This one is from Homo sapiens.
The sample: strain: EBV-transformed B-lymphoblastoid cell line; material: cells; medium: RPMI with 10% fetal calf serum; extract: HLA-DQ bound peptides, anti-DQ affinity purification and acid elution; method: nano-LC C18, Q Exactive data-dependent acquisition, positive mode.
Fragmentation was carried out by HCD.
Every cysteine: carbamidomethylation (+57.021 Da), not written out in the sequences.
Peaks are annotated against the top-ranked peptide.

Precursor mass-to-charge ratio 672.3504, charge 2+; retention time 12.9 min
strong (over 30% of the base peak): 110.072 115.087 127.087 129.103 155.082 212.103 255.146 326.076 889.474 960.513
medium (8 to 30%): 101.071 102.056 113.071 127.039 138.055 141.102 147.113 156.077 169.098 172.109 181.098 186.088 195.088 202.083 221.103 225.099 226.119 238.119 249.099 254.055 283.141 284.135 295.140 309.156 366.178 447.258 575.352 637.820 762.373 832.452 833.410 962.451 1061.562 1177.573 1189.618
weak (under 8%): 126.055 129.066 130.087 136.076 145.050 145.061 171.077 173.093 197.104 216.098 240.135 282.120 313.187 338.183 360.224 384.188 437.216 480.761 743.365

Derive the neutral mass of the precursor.
In daltons, 1342.686, from (m/z − 1.00728) × 2.

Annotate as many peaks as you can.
{"102.056": "imm. E", "127.087": "a2", "129.103": "y1-H2O", "130.087": "y1-NH3", "147.113": "y1", "155.082": "b2", "186.088": "int. AGG", "212.103": "b3", "226.119": "int. PGA", "255.146": "a4", "283.141": "b4", "360.224": "y3", "366.178": "b5-H2O", "384.188": "b5", "437.216": "b6-H2O", "447.258": "y4", "480.761": "y10++", "575.352": "y5", "832.452": "y8", "889.474": "y9", "960.513": "y10", "1061.562": "y11", "1189.618": "y13"}

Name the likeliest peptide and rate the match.
1) GPGATAGGAEKSNVK (0.99)

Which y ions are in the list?
y1, y3, y4, y5, y8, y9, y10, y11 and y13.

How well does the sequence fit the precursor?
The m/z calculates to 672.3493, so the error is +1.6 ppm.

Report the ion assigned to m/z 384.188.
The m/z 384.188 peak is b5, meaning the first 5 residues (GPGAT), charge 1+.